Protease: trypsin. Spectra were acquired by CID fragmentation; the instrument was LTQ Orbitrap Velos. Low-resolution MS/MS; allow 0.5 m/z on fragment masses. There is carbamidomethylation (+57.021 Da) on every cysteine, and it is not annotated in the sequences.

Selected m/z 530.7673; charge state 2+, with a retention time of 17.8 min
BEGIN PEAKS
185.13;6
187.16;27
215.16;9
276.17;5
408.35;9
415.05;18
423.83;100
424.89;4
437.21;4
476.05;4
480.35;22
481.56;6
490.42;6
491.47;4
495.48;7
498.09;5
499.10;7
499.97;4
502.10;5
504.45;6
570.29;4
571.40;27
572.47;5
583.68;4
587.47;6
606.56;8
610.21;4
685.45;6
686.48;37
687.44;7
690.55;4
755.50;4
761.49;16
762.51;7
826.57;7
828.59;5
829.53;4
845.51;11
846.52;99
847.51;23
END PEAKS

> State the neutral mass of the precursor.
First m/z − 1.00728, then × 2: 1059.520 Da.

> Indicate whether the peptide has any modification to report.
Yes (a heavy SILAC label on K7 and a heavy SILAC label on R8).

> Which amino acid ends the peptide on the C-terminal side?
Arginine, symbol R.

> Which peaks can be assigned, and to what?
{"185.13": "y1", "408.35": "y3", "571.40": "y4", "686.48": "y5", "846.52": "y6", "423.83": "y6++", "480.35": "y7++", "215.16": "b2", "490.42": "b4", "828.59": "y6-H2O", "415.05": "y6-H2O++", "187.16": "a2", "572.47": "y4 M+1", "687.44": "y5 M+1", "847.51": "y6 M+1"}

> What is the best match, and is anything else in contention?
TLCDYSK(+8)R(+10)
Chance of being right: 0.99